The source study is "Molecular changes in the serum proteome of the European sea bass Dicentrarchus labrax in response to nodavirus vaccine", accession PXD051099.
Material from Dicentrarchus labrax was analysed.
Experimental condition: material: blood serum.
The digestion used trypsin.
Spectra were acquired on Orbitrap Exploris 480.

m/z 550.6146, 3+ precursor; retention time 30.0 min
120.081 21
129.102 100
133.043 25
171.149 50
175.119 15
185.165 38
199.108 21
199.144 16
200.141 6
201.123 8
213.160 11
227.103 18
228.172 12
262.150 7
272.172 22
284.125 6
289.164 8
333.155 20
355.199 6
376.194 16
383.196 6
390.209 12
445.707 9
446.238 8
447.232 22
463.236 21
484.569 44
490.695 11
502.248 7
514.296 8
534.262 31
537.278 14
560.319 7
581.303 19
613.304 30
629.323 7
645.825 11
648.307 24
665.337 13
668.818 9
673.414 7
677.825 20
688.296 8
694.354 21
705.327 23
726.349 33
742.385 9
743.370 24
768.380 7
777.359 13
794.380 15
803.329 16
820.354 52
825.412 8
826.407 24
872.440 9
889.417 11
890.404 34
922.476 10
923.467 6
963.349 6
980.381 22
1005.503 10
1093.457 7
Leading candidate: VVPEGVM[+15.9949]KEQFTGGR
Confidence in the match: 99%
Mods: oxidation on M7 | Mass error: -1.4 ppm | Backbone bonds with an ion: 10 of 14 | Observed mass: 1648.822 Da | Order not fixed by the main ion series: G5-M7
Peaks accounted for:
Imm-F 120.081
a2 171.149
y1 175.119
b2 199.144
int(PEG) 284.125
y3 289.164
int(VPEG) 383.196
y4 390.209
y13+++ 484.569
y5 537.278
y11-CH4SO++ 581.303
y11++ 613.304
y12-CH4SO++ 645.825
y6-NH3 648.307
y6 665.337
y12-H2O++ 668.818
y12++ 677.825
y13-CH4SO++ 694.354
y13++ 726.349
y7-NH3 777.359
y7 794.380
y8 922.476